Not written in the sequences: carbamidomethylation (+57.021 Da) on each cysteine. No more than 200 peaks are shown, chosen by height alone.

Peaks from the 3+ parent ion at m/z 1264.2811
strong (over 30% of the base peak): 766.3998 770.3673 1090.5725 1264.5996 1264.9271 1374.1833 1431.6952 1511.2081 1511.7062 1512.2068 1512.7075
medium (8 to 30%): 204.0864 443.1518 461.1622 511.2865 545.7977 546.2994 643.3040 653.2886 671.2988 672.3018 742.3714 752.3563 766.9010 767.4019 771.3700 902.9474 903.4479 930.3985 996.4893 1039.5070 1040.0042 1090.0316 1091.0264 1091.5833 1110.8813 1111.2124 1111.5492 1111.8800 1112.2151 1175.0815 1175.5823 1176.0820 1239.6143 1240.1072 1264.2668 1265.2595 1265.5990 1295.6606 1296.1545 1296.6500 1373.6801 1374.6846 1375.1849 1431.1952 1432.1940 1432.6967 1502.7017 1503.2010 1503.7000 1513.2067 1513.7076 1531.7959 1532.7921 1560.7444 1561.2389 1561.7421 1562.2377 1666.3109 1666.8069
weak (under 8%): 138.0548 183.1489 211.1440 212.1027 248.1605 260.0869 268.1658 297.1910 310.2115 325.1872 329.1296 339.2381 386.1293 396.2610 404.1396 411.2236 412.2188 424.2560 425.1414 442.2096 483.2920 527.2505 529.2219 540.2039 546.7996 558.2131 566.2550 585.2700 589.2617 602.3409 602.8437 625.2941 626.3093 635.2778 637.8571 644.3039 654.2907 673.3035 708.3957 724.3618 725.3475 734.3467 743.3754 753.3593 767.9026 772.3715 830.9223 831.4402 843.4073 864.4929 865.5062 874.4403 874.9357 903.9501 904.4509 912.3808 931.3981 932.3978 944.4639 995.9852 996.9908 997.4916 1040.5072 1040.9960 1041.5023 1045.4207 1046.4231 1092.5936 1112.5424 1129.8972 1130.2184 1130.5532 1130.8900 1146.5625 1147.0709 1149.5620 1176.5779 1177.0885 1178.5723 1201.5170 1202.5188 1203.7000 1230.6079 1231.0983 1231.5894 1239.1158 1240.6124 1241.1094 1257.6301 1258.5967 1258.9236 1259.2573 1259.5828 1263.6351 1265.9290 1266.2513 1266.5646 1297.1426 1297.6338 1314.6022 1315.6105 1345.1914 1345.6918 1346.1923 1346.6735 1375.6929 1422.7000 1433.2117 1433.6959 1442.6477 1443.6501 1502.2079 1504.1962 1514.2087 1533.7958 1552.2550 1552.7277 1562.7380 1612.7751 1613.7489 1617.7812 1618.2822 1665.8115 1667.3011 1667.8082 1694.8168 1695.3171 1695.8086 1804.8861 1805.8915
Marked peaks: 1511.7062 is y27^2 13C; 1512.2068 is y27^2 13C2; 1512.7075 is y27^2 13C3; 1511.2081 is y27^2; 770.3673 is b9; 1090.5725 is y9; 1374.1833 is y25^2 13C; 1431.6952 is y26^2 13C; 1264.5996 is p^3 13C; 766.3998 is y13^2; 1264.9271 is p^3 13C2; 671.2988 is b8; 1432.1940 is y26^2 13C2; 545.7977 is y9^2; 1374.6846 is y25^2 13C2; 766.9010 is y13^2 13C; 1561.2389 is y28^2 13C; 1091.5833 is y9 13C; 1561.7421 is y28^2 13C2; 1265.2595 is p^3 13C3; 1175.5823 is y21^2 13C; 752.3563 is b9-H2O; 1373.6801 is y25^2; 1431.1952 is y26^2; 771.3700 is b9 13C; 1296.1545 is y23^2 13C; 1375.1849 is y25^2 13C3; 1432.6967 is y26^2 13C3; 653.2886 is b8-H2O; 1090.0316 is y19^2; 1296.6500 is y23^2 13C2; 1562.2377 is y28^2 13C3; 1175.0815 is y21^2; 903.4479 is y16^2 13C; 546.2994 is y9^2 13C; 767.4019 is y13^2 13C2; 1176.0820 is y21^2 13C2; 742.3714 is a9; 1531.7959 is y13; 1560.7444 is y28^2; 902.9474 is y16^2; 1503.2010 is y27-NH3^2 13C; 1295.6606 is y23^2; 1666.8069 is y30^2 13C2; 1532.7921 is y13 13C; 1502.7017 is y27-NH3^2; 1666.3109 is y30^2 13C; 1239.6143 is y22^2 13C; 643.3040 is a8; 443.1518 is b6-H2O; 1264.2668 is p^3; 1040.0042 is y18^2 13C; 1503.7000 is y27-NH3^2 13C2; 930.3985 is b10; 461.1622 is b6; 1039.5070 is y18^2; 672.3018 is b8 13C; 996.4893 is y17^2 13C; 1240.1072 is y22^2 13C2; 1297.1426 is y23^2 13C3; 1667.3011 is y30^2 13C3; 1239.1158 is y22^2; 903.9501 is y16^2 13C2; 1176.5779 is y21^2 13C3; 1040.5072 is y18^2 13C2; 995.9852 is y17^2; 1045.4207 is b11; 753.3593 is b9-H2O 13C; 1092.5936 is y9 13C2; 602.3409 is y10^2; 708.3957 is y6; 1504.1962 is y27-NH3^2 13C3; 1258.5967 is p-NH3^3; 743.3754 is a9 13C; 1533.7958 is y13 13C2; 211.1440 is internal-PL; 864.4929 is y7; 1201.5170 is b13; 654.2907 is b8-H2O 13C; 673.3035 is b8 13C2; 1804.8861 is y16; 772.3715 is b9 13C2; 1258.9236 is p-NH3^3 13C; 260.0869 is b3; 1345.6918 is y24^2 13C; 931.3981 is b10 13C; 996.9908 is y17^2 13C2; 1665.8115 is y30^2; 1240.6124 is y22^2 13C3; 546.7996 is y9^2 13C2; 1230.6079 is y22-NH3^2; 1346.1923 is y24^2 13C2; 411.2236 is y3; 1314.6022 is b14; 1805.8915 is y16 13C; 1259.2573 is p-NH3^3 13C2; 830.9223 is y14^2; 1345.1914 is y24^2; 874.4403 is y15^2; 268.1658 is internal-GPL; 1202.5188 is b13 13C; 585.2700 is internal-PLVCN(deam); 767.9026 is y13^2 13C3; 1502.2079 is y27-H2O^2; 1442.6477 is b15; 904.4509 is y16^2 13C3; 912.3808 is b10-H2O; 1259.5828 is p-NH3^3 13C3; 325.1872 is internal-GGPL; 602.8437 is y10^2 13C; 248.1605 is y2; 183.1489 is internal-PL-CO; 644.3039 is a8 13C; 329.1296 is internal-PCA; 310.2115 is internal-PLV; 1146.5625 is y20^2; 404.1396 is b5; 1422.7000 is y26-NH3^2; 1147.0709 is y20^2 13C; 1443.6501 is b15 13C; 558.2131 is b7; 1315.6105 is b14 13C; 1552.2550 is y28-NH3^2; 874.9357 is y15^2 13C; 1612.7751 is b17; 1046.4231 is b11 13C; 386.1293 is b5-H2O; 442.2096 is internal-PCAL; 540.2039 is b7-H2O; 932.3978 is b10 13C2; 997.4916 is y17^2 13C3; 212.1027 is internal-GGP; 637.8571 is y11^2
First choice: SGDSGGPLVCN(deam)GVLQGITSWGSEPCALPERPSLYTK
Reliability: 99%
Mods: deamidation on N11 | Mass error: +6.2 ppm | Bonds covered: 27 of 35 | From protein: Prostate-specific antigen (KLK3, P07288) | Residues: 210-245 | Protein's organism: Homo sapiens | Precursor neutral mass: 3789.821 Da | Stretches of unproven order: S1-D3, S4-G5, P24-C25, P28-E29, P31-L33, T35-K36

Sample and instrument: Sample species: Homo sapiens. Precursor fragmentation: HCD.